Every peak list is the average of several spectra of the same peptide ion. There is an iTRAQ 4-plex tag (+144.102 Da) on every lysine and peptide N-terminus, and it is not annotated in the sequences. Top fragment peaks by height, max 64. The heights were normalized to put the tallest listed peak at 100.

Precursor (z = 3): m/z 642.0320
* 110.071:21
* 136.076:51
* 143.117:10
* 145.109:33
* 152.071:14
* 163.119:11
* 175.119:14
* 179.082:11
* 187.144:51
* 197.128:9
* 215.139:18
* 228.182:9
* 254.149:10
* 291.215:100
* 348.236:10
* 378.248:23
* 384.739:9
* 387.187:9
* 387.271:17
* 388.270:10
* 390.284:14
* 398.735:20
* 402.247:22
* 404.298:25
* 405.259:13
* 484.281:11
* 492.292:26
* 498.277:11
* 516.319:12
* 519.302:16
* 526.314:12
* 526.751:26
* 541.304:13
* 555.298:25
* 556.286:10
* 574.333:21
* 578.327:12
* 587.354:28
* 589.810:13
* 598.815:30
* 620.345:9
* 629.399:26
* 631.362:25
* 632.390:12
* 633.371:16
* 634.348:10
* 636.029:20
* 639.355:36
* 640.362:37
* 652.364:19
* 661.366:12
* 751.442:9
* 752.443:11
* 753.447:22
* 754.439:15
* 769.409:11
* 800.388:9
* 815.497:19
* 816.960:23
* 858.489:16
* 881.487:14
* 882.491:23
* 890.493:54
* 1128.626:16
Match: FMTKPSESVIEVLR, confident, 99%
Explained intensity: 23%; Bonds covered: 9 of 13
Peak annotations: 145.109: whole tag | 598.815: b8++ | 629.399: y5 | 555.298: b7++ | 816.960: y13++ | 398.735: b4++ | 636.029: p-H2O+++ | 815.497: y7 | 387.271: y3 | 1128.626: y10 | 175.119: y1 | 589.810: b8-H2O++ | 516.319: y4 | 769.409: b11++ | 751.442: y12++

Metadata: The material is from Plasmodium falciparum. Fragmented by HCD.